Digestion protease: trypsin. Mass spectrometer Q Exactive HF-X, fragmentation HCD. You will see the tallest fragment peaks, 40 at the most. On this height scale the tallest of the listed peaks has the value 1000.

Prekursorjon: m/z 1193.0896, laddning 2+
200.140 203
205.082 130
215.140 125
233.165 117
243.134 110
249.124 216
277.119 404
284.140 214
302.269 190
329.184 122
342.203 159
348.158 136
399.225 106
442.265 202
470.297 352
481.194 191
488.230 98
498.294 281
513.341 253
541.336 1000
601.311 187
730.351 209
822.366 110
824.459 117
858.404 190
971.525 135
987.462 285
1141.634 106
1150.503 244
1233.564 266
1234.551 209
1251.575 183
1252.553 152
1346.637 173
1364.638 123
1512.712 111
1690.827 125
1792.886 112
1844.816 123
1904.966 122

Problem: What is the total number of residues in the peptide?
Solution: Residues: 20.

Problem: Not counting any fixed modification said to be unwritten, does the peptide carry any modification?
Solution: None to report.

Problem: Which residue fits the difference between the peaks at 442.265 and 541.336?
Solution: The peaks are 99.071 apart, matching valine (V) with residue mass 99.068.

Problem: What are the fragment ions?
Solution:
205.08 → y2+
481.19 → y4+
858.40 → y7+
1844.82 → y15+
200.14 → b2+
329.18 → b3+
442.27 → b4+
541.34 → b5+
824.46 → b7+
971.53 → b8+
1141.63 → b10+
1690.83 → b14+
1904.97 → b16+
513.34 → a5+
342.20 → internal-ELV
470.30 → internal-KELV
488.23 → internal-PWFG
601.31 → internal-PWFGI
730.35 → internal-PWFGIE

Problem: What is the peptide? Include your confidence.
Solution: AKELVPWFGIEQEYTLFEAD 0.99

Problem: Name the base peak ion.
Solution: Ion b5+ is the peak at m/z 541.336: the first 5 residues (AKELV), charge 1+.

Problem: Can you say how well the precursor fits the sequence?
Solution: Error +2.9 ppm vs. calculated m/z 1193.0861.